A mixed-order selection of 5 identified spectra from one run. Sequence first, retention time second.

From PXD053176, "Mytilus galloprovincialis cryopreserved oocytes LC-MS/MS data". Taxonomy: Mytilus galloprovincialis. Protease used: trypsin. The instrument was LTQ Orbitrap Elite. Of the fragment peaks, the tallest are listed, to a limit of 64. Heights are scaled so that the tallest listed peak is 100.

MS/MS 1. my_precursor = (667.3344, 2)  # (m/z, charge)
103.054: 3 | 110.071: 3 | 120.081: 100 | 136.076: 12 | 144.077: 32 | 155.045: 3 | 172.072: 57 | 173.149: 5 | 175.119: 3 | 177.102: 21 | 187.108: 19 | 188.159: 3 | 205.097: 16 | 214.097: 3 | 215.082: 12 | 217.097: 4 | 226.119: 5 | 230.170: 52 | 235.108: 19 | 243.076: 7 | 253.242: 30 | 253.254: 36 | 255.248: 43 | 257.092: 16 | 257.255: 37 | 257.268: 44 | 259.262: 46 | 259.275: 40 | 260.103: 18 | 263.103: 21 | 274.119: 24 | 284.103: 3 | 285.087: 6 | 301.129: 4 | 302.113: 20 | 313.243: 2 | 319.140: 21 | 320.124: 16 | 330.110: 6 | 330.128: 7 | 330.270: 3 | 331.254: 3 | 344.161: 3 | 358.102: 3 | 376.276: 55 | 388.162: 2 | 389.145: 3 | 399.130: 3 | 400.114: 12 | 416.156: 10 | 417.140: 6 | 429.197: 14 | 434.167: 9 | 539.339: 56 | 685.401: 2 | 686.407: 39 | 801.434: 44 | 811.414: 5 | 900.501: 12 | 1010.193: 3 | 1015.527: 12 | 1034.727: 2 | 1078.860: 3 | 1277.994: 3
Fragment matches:
m/z 120.081: immonium F
m/z 136.076: immonium Y
m/z 144.077: a2
m/z 155.045: b2-NH3
m/z 172.072: b2
m/z 177.102: int(GF-CO)
m/z 205.097: int(GF)
m/z 230.170: whole tag
m/z 235.108: int(FD-CO)
m/z 263.103: int(FD)
m/z 301.129: b3-H2O
m/z 302.113: b3-NH3
m/z 319.140: b3
m/z 320.124: int(GFD)
m/z 330.128: int(DVD)
m/z 376.276: y1
m/z 416.156: b4-H2O
m/z 417.140: b4-NH3
m/z 434.167: b4
m/z 539.339: y2
m/z 686.407: y3
m/z 801.434: y4
m/z 900.501: y5
m/z 1015.527: y6
Proposed sequence: NGFDVDFYK[+229.1629] (near certain)
RT: 128.6 min

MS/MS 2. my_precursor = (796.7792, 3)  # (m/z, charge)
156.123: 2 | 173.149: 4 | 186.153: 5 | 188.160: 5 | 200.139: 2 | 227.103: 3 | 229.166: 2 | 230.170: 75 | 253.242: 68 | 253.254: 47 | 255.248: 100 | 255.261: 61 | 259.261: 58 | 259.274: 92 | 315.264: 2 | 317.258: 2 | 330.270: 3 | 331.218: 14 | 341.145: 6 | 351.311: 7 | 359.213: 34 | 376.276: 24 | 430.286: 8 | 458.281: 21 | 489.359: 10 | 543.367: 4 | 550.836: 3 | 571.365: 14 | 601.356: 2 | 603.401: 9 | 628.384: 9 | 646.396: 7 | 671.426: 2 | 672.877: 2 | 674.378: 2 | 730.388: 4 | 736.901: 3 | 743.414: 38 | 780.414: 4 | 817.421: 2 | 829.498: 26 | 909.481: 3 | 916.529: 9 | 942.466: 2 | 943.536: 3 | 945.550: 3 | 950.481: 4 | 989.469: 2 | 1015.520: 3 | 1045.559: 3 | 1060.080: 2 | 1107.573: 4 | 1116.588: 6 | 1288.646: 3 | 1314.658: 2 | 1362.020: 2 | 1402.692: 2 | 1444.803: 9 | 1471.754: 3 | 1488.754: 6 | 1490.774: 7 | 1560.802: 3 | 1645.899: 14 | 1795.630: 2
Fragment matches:
m/z 230.170: whole tag
m/z 331.218: a1
m/z 341.145: int(PEN)
m/z 359.213: b1
m/z 376.276: y1
m/z 430.286: a2
m/z 458.281: b2
m/z 489.359: y2
m/z 543.367: a3
m/z 550.836: b6^2
m/z 571.365: b3
m/z 603.401: y3
m/z 628.384: b4
m/z 730.388: int(K[+229.1629]ENE)
m/z 736.901: b9^2
m/z 743.414: b5
m/z 780.414: b10^2
m/z 829.498: y5
m/z 909.481: y12^2
m/z 916.529: y6
m/z 950.481: b13^2
m/z 1045.559: y7
m/z 1288.646: y9
m/z 1645.899: y10
Proposed sequence: [+229.1629]-EVLGN[+0.9840]K[+229.1629]ENESPENIK[+229.1629] (near certain)
RT: 98.9 min

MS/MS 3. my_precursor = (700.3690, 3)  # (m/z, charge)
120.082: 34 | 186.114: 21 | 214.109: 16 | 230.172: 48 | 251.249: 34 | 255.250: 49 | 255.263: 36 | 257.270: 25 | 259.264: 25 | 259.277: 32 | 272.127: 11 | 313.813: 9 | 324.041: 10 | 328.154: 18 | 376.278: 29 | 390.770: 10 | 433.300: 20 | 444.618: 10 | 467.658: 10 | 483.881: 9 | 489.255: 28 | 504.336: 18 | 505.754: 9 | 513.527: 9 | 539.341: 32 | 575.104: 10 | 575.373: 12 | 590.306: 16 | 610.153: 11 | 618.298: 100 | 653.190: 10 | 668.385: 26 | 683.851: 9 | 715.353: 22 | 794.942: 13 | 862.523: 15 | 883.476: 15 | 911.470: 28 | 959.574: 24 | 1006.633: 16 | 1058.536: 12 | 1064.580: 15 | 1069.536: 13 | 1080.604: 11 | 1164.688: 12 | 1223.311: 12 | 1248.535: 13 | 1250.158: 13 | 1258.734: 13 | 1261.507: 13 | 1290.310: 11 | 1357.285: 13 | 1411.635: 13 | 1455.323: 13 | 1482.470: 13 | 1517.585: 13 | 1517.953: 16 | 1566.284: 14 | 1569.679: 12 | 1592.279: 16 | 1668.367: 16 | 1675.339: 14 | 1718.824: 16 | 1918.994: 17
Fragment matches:
m/z 120.082: immonium F
m/z 230.172: whole tag
m/z 376.278: y1
m/z 489.255: b3
m/z 539.341: y2
m/z 590.306: a4
m/z 618.298: b4
m/z 668.385: y3
m/z 715.353: b5
m/z 883.476: a7
m/z 911.470: b7
m/z 1058.536: b8
Proposed sequence: [+229.1629]-GSDEPPVFLEMEYK[+229.1629] (very likely)
RT: 152.8 min

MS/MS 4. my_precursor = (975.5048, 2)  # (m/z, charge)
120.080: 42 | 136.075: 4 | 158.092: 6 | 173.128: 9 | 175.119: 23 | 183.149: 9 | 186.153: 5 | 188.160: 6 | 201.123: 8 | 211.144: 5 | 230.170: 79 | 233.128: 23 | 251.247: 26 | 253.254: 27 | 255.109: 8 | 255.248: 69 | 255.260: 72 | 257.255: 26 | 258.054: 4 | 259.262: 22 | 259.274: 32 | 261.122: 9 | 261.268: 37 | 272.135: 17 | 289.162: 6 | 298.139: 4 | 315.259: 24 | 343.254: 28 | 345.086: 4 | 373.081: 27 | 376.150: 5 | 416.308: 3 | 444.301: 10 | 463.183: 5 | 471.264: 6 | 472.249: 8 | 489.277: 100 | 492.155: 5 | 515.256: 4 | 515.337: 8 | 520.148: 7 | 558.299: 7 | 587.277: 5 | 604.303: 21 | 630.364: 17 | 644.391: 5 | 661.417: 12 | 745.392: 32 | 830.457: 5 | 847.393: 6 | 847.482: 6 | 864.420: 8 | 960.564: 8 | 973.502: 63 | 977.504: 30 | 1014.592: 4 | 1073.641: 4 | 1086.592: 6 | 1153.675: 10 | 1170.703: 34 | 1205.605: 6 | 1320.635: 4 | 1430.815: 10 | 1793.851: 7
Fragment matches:
m/z 136.075: immonium Y
m/z 158.092: y1-NH3
m/z 175.119: y1
m/z 230.170: whole tag
m/z 272.135: y2-NH3
m/z 289.162: y2
m/z 315.259: a1
m/z 343.254: b1
m/z 376.150: int(PYN[+0.9840])
m/z 416.308: a2
m/z 444.301: b2
m/z 463.183: int(PYN[+0.9840]S)
m/z 471.264: y4-H2O
m/z 472.249: y4-NH3
m/z 489.277: y4
m/z 515.337: b3
m/z 587.277: y5-NH3
m/z 604.303: y5
m/z 630.364: b4
m/z 745.392: b5
m/z 847.393: y7-NH3
m/z 864.420: y7
m/z 973.502: b7
m/z 977.504: y8
m/z 1086.592: b8
m/z 1205.605: y10
m/z 1320.635: y11
Proposed sequence: [+229.1629]-LTADDLDLPYN[+0.9840]SLNR (near certain)
RT: 145.9 min

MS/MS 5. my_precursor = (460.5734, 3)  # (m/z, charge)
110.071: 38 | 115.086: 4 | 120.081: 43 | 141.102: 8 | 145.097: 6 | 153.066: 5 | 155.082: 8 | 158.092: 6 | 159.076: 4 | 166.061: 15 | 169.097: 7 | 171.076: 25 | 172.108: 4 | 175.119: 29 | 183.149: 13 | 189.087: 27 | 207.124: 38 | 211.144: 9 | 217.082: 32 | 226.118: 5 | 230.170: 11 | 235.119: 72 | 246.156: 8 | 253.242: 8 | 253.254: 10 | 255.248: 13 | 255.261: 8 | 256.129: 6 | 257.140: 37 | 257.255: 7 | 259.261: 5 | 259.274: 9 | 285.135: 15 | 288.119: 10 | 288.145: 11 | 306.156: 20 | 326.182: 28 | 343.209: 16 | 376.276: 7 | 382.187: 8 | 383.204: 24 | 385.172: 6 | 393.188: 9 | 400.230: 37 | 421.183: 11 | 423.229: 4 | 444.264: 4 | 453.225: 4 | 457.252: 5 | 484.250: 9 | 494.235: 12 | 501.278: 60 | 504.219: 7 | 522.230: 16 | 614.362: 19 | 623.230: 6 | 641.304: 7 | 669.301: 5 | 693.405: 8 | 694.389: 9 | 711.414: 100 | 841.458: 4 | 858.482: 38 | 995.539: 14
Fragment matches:
m/z 110.071: immonium H
m/z 120.081: immonium F
m/z 141.102: int(AP-CO)
m/z 155.082: int(GP)
m/z 158.092: y1-NH3
m/z 159.076: int(TG)
m/z 169.097: int(AP)
m/z 172.108: y3^2
m/z 175.119: y1
m/z 183.149: int(PL-CO)
m/z 189.087: a2
m/z 207.124: int(PH-CO)
m/z 211.144: int(PL)
m/z 217.082: b2
m/z 226.118: int(GPA)
m/z 235.119: int(PH)
m/z 246.156: y2
m/z 256.129: int(TGP)
m/z 257.140: int(HF-CO)
m/z 285.135: int(HF)
m/z 288.119: b3
m/z 306.156: int(APH)
m/z 326.182: y3-NH3
m/z 343.209: y3
m/z 382.187: int(PHF)
m/z 383.204: y4-NH3
m/z 385.172: b4
m/z 400.230: y4
m/z 421.183: int(DAPH)
m/z 453.225: int(APHF)
m/z 484.250: y5-NH3
m/z 494.235: a5
m/z 501.278: y5
m/z 504.219: b5-H2O
m/z 522.230: b5
m/z 614.362: y6
m/z 641.304: a6
m/z 669.301: b6
m/z 693.405: y7-H2O
m/z 694.389: y7-NH3
m/z 711.414: y7
m/z 841.458: y8-NH3
m/z 858.482: y8
m/z 995.539: y9
Proposed sequence: TDAPHFPLTGPAR (near certain)
RT: 81.1 min